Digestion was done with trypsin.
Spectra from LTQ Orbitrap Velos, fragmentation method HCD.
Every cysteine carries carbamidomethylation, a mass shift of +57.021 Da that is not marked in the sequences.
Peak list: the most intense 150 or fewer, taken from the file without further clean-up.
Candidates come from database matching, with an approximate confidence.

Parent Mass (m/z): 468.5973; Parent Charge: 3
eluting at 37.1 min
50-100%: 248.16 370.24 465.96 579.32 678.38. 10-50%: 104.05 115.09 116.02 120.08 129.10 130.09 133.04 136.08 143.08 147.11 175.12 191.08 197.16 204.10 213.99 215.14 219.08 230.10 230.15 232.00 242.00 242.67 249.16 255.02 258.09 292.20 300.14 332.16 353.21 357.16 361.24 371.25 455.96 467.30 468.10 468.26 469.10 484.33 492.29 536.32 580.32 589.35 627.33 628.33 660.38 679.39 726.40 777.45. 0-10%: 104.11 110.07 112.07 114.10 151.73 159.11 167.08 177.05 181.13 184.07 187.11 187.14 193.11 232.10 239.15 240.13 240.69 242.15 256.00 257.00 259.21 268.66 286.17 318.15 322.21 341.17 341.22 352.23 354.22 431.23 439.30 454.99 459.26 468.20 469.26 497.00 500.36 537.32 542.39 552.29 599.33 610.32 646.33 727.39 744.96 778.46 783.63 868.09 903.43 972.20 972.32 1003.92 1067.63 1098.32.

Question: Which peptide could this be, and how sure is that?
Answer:
1) KQIPCVVSMLTK - 99%

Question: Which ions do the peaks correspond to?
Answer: y6 = 678.38 | y5 = 579.32 | y2 = 248.16 | b3 = 370.24 | imm. C(cam) = 133.04 | y1-H2O = 129.10 | b5 = 627.33 | int. PC = 258.09 | y6-H2O = 660.38 | y3 = 361.24 | y1 = 147.11 | b6 = 726.40 | int. SM = 219.08 | y6 13C = 679.39 | b2-H2O 2+ = 120.08 | y1-NH3 = 130.09 | y5 13C = 580.32 | int. VSM-H2O = 300.14 | b3 13C = 371.25 | int. PCV = 357.16 | y4 = 492.29 | b5 13C = 628.33 | int. SM-CO = 191.08 | y7 = 777.45 | int. PC-CO = 230.10 | int. LT = 215.14 | imm. M = 104.05 | b3-NH3 = 353.21 | int. SML = 332.16 | y2-H2O = 230.15 | b3-H2O = 352.23 | b2-NH3 = 240.13 | int. VVS = 286.17 | int. QI = 242.15 | int. VSM = 318.15 | int. LT-CO = 187.14 | y7 13C = 778.46 | int. VSML = 431.23 | int. VS = 187.11 | b2-H2O = 239.15 | b3-NH3 13C = 354.22 | int. VS-CO = 159.11

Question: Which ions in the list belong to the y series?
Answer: y1, y2, y3, y4, y5, y6 and y7.

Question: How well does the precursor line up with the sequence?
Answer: The error is +1.7 ppm, given a calculated m/z of 468.5965.

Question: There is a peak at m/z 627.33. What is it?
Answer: m/z 627.33, ion b5, the first 5 residues (KQIPC), charge 1+.